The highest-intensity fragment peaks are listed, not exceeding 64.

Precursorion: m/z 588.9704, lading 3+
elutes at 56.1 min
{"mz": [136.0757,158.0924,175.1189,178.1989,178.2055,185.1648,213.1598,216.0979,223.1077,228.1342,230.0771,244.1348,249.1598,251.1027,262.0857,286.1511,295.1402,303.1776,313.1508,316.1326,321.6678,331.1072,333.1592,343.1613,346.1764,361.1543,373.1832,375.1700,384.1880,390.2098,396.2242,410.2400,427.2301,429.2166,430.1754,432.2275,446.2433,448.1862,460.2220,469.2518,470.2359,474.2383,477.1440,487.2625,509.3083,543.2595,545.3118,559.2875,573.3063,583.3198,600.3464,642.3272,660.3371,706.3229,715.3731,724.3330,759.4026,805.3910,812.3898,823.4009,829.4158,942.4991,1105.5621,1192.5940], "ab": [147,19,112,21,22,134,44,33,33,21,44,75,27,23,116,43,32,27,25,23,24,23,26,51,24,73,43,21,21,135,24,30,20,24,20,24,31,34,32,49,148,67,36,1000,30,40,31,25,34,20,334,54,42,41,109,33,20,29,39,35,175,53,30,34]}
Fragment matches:
- y4, 487.2625
- y5, 600.3464
- y7, 829.4158
- y4-NH3, 470.2359
- immonium Y, 136.0757
- y3, 390.2098
- a2, 185.1648
- internal GGM[Oxidation], 262.0857
- y1, 175.1189
- y6, 715.3731
- y4++, 244.1348
- internal VGGM[Oxidation], 361.1543
- b5, 474.2383
- b7-H2O, 642.3272
- y8, 942.4991
- internal LND, 343.1613
- y4-H2O, 469.2518
- internal ND, 230.0771
- b2, 213.1598
- y2-NH3, 286.1511
- y3-NH3, 373.1832
- b7, 660.3371
- y7-NH3, 812.3898
- b8, 823.4009
- y10, 1192.5940
- b6, 573.3063
- internal SQ, 216.0979
- internal SY-CO, 223.1077
- internal PSQ-H2O, 295.1402
- a6, 545.3118
- a5, 446.2433
- b6-CH4SO, 509.3083
- y9, 1105.5621
- b5-CH4SO, 410.2400
- b8-H2O, 805.3910
- y2, 303.1776
- internal PSQ, 313.1508
- internal SY, 251.1027
- internal LN, 228.1342
- b8-CH4SO, 759.4026
- y5-NH3, 583.3198
- y1-NH3, 158.0924
Peptide call: LVGGM[Oxidation]VSYLNDLPSQR 99%
Molecular formula: C76H125N21O25S
Monoisotopic mass: 1763.8876 Da
Intensity explained: 86%
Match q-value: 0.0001
Measured neutral mass: 1763.889 Da
Residues the ladder does not order: L1-V2, G3-M5

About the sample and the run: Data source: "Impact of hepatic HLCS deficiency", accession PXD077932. Sample origin: Mus musculus. Proteins were proteolysed with trypsin. Spectra were acquired by HCD fragmentation; the instrument was Orbitrap Fusion Lumos.